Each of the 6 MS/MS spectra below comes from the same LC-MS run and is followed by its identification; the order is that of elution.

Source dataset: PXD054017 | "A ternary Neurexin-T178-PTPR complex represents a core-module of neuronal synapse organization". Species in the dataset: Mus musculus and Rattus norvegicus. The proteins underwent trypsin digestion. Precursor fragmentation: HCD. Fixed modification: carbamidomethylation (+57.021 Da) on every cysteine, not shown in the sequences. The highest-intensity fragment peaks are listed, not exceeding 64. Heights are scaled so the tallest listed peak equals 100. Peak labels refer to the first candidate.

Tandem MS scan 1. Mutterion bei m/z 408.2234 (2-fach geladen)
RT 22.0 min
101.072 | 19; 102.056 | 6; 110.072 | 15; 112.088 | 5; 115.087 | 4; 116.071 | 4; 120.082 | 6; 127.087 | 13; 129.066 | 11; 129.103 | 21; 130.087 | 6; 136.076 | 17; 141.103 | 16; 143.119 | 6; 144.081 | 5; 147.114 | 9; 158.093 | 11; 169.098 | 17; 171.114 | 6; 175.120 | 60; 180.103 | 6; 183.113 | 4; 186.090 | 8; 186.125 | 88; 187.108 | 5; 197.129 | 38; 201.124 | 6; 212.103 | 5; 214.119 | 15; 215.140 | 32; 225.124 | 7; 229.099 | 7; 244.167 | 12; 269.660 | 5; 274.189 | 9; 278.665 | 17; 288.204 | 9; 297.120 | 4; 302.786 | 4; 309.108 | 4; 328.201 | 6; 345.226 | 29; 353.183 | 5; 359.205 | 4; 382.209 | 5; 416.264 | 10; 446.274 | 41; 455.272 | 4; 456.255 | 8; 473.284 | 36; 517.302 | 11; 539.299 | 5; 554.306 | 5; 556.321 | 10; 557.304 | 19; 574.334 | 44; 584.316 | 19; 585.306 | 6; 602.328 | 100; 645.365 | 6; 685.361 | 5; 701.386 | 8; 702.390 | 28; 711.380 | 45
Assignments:
| m/z | ion |
|---|---|
| 101.072 | imm. Q |
| 102.056 | imm. E |
| 112.088 | imm. R-17 |
| 158.093 | y(1)-17 |
| 175.120 | y(1) |
| 186.125 | a(2) |
| 214.119 | b(2) |
| 288.204 | y(2) |
| 328.201 | y(3)-17 |
| 345.226 | y(3) |
| 455.272 | y(4)-18 |
| 456.255 | y(4)-17 |
| 473.284 | y(4) |
| 584.316 | y(5)-18 |
| 585.306 | y(5)-17 |
| 602.328 | y(5) |
Likeliest peptide: NVEQGLR
Certainty: high, 99%
Mass error: +3.1 ppm
Cleavages seen: 5 of 6
Protein's organism: Rattus norvegicus
Stretches of unproven order: N1-V2

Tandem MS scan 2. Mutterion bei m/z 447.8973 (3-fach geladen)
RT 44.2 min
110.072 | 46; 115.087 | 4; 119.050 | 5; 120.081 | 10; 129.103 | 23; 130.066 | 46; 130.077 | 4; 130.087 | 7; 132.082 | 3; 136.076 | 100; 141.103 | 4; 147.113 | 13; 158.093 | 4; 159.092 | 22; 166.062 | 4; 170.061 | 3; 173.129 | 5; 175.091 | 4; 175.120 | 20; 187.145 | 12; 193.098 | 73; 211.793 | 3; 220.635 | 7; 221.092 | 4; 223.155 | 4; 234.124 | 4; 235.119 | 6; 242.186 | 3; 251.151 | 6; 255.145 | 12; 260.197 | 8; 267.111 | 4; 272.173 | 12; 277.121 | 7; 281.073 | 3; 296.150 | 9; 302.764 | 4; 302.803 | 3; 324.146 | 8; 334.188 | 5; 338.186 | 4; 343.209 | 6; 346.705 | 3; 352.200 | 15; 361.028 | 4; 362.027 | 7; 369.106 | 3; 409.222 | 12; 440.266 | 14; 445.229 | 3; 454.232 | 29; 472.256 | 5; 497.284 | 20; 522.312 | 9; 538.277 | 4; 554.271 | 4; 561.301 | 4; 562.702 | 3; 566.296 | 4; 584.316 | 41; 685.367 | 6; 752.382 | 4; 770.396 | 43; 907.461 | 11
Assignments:
| m/z | ion |
|---|---|
| 110.072 | imm. H |
| 136.076 | imm. Y |
| 158.093 | y(1)-17 |
| 159.092 | imm. W |
| 175.120 | y(1) |
| 193.098 | a(2) |
| 220.635 | y(4)(2+) |
| 221.092 | b(2) |
| 223.155 | internal IH-28 |
| 251.151 | internal IH |
| 255.145 | y(2)-17 |
| 272.173 | y(2) |
| 296.150 | internal HW-28 |
| 324.146 | internal HW |
| 334.188 | internal TIH-18 |
| 343.209 | y(3) |
| 352.200 | internal TIH |
| 440.266 | y(4) |
| 445.229 | y(8)-18(2+) |
| 454.232 | y(8)(2+) |
| 497.284 | y(5) |
| 538.277 | internal TIHW |
| 554.271 | b(5)-18 |
| 561.301 | y(10)(2+) |
| 584.316 | y(6) |
| 752.382 | y(7)-18 |
| 770.396 | y(7) |
| 907.461 | y(8) |
Likeliest peptide: GYTIHWSGPAPR
Certainty: high, 99%
Mass error: +5.6 ppm
Cleavages seen: 9 of 11
Protein's organism: Rattus norvegicus
Stretches of unproven order: G1-Y2, T3-I4

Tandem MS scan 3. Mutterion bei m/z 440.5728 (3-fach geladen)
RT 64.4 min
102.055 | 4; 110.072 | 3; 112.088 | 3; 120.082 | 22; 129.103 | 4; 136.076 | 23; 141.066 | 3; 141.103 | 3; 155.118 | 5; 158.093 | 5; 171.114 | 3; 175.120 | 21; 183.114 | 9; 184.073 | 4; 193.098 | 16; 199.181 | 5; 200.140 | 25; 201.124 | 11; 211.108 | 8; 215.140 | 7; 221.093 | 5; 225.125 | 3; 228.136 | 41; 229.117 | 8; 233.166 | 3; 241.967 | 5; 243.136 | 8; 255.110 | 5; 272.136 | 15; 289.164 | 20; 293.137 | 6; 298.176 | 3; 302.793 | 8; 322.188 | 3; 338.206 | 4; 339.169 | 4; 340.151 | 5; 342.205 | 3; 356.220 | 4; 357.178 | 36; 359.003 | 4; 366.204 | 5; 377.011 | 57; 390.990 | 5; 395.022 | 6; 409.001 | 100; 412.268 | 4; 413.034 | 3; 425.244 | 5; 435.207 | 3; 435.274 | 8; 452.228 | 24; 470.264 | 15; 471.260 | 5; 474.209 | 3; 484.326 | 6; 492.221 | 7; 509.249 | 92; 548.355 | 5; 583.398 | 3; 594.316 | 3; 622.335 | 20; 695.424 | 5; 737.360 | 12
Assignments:
| m/z | ion |
|---|---|
| 102.055 | imm. E |
| 112.088 | imm. R-17 |
| 136.076 | imm. Y |
| 158.093 | y(1)-17 |
| 171.114 | internal LG |
| 175.120 | y(1) |
| 193.098 | internal GY-28 |
| 200.140 | a(2) |
| 211.108 | b(2)-17 |
| 215.140 | internal LE-28 |
| 221.093 | internal GY |
| 225.125 | internal LE-18 |
| 228.136 | b(2) |
| 243.136 | internal LE |
| 272.136 | y(2)-17 |
| 289.164 | y(2) |
| 339.169 | b(3)-18 |
| 340.151 | b(3)-17 |
| 342.205 | internal LLD |
| 356.220 | internal LEL |
| 357.178 | b(3) |
| 452.228 | y(3) |
| 470.264 | b(4) |
| 492.221 | y(4)-17 |
| 509.249 | y(4) |
| 622.335 | y(5) |
| 737.360 | y(6) |
Likeliest peptide: NLELLDLGYNR
Certainty: high, 99%
Mass error: +6.4 ppm
Cleavages seen: 9 of 10
Stretches of unproven order: N1-L2

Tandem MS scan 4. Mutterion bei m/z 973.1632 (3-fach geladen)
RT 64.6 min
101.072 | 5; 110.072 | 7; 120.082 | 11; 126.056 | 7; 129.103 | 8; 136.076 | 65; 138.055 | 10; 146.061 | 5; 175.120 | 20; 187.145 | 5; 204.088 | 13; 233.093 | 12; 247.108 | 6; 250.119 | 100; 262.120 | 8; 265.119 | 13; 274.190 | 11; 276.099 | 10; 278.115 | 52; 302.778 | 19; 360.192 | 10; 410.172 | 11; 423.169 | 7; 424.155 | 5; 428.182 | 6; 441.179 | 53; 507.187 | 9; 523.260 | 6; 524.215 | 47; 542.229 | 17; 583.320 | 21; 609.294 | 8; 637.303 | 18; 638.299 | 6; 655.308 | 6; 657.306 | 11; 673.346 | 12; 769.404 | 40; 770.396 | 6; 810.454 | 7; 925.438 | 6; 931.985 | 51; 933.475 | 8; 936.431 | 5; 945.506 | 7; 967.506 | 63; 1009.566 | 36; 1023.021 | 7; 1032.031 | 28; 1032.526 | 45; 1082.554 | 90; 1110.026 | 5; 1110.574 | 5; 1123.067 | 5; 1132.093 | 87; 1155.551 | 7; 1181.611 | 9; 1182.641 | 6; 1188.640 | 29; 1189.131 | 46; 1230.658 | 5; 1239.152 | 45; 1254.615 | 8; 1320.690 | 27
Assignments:
| m/z | ion |
|---|---|
| 136.076 | imm. Y |
| 175.120 | y(1) |
| 247.108 | internal YT-18 |
| 250.119 | a(2) |
| 265.119 | internal YT |
| 278.115 | b(2) |
| 410.172 | internal YYT-18 |
| 423.169 | b(3)-18 |
| 424.155 | b(3)-17 |
| 428.182 | internal YYT |
| 441.179 | b(3) |
| 524.215 | b(4)-18 |
| 542.229 | b(4) |
| 637.303 | b(5)-18 |
| 655.308 | b(5) |
| 769.404 | y(14)(2+) |
| 931.985 | y(17)(2+) |
| 967.506 | y(18)(2+) |
| 1009.566 | y(9) |
| 1023.021 | y(19)-18(2+) |
| 1032.031 | y(19)(2+) |
| 1032.526 | y(19)(2+) iso1 |
| 1082.554 | y(20)(2+) |
| 1123.067 | y(21)-18(2+) |
| 1132.093 | y(21)(2+) |
| 1181.611 | y(11) |
| 1188.640 | y(22)(2+) |
| 1189.131 | y(22)(2+) iso1 |
| 1230.658 | y(23)-17(2+) |
| 1239.152 | y(23)(2+) |
| 1320.690 | y(24)(2+) |
Likeliest peptide: NYYTIVTEAPLDREAGDSYTLTVVAR
Certainty: fairly high, 90%
Mass error: +5.9 ppm
Cleavages seen: 12 of 25
Stretches of unproven order: N1-Y2, P10-D12, R13-A15, G16-D17, S18-A25

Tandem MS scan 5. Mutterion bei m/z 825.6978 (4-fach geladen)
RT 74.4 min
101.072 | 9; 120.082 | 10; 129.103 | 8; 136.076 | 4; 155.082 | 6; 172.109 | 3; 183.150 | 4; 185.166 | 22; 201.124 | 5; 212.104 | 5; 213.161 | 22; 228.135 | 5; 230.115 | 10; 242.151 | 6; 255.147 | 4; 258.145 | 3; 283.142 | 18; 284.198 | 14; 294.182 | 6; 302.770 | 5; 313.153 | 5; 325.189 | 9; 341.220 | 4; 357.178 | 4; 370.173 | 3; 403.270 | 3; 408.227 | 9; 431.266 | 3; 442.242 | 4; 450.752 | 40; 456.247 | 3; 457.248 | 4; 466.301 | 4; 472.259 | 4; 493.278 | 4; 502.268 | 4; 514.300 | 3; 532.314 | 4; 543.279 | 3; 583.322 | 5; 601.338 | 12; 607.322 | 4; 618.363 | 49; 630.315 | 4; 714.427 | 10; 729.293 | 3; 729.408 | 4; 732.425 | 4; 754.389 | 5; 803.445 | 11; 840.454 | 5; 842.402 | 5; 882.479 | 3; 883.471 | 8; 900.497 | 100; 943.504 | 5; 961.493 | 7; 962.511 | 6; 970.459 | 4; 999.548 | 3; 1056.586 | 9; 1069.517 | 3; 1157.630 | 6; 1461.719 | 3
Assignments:
| m/z | ion |
|---|---|
| 101.072 | imm. Q |
| 120.082 | imm. F |
| 129.103 | y(1)-18 |
| 155.082 | internal GP |
| 185.166 | a(2) |
| 201.124 | internal SI |
| 212.104 | internal TQ-18 |
| 213.161 | b(2) |
| 228.135 | internal QV |
| 230.115 | internal TQ |
| 242.151 | internal IQ |
| 258.145 | internal SIG |
| 283.142 | internal PGQ |
| 284.198 | b(3) |
| 294.182 | y(2) |
| 325.189 | internal PLN |
| 341.220 | internal IQV |
| 357.178 | internal DIQ |
| 403.270 | a(4) |
| 408.227 | y(3) |
| 431.266 | b(4) |
| 442.242 | y(8)-17(2+) |
| 450.752 | y(8)(2+) |
| 456.247 | internal DIQV |
| 472.259 | internal PLNF |
| 493.278 | internal PGQPL |
| 514.300 | b(5)-18 |
| 532.314 | b(5) |
| 601.338 | b(6)-18 |
| 607.322 | internal PGQPLN |
| 618.363 | y(5) |
| 714.427 | b(7)-18 |
| 732.425 | b(7) |
| 803.445 | y(7) |
| 883.471 | y(8)-17 |
| 900.497 | y(8) |
| 961.493 | b(10) |
| 1056.586 | y(10) |
| 1157.630 | y(11) |
Likeliest peptide: VLAFTSIGDGPLSSDIQVITQTGVPGQPLNFK
Certainty: fairly high, 90%
Mass error: +5.2 ppm
Cleavages seen: 13 of 31
Stretches of unproven order: V1-L2, S6-I7, G8-G10, P11-Q21, G23-V24, G26-Q27, P28-L29, F31-K32

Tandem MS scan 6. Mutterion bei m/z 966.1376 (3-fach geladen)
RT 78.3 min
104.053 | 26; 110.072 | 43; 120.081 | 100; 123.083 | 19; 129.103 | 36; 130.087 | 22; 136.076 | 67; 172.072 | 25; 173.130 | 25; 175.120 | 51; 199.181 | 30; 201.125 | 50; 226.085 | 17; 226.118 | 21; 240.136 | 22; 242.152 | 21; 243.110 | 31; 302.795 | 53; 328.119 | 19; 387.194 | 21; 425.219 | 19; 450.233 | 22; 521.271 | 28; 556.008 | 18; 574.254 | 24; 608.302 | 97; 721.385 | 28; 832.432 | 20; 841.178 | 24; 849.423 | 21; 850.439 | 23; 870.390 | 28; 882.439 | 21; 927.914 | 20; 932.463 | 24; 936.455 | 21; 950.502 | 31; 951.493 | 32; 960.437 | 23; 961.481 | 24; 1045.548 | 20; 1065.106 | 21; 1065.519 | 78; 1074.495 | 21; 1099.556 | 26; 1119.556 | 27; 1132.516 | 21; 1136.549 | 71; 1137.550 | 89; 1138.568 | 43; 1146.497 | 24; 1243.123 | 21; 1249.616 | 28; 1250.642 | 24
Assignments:
| m/z | ion |
|---|---|
| 104.053 | imm. M |
| 173.130 | a(2) |
| 175.120 | y(1) |
| 201.125 | b(2) |
| 387.194 | b(4) |
| 425.219 | y(8)(2+) |
| 450.233 | y(4) |
| 521.271 | y(5) |
| 608.302 | y(6) |
| 721.385 | y(7) |
| 832.432 | y(8)-17 |
| 950.502 | y(9) |
| 1065.519 | y(10) |
| 1136.549 | y(11) |
| 1137.550 | y(11) iso1 |
| 1146.497 | b(11) |
Likeliest peptide: VTDAPCSNMLGMLSGLIADTQISASSTR
Certainty: fairly high, 90%
Mass error: +4.6 ppm
Cleavages seen: 12 of 27
Stretches of unproven order: V1-T2, D3-A4, P5-G11, M12-I17, S25-T27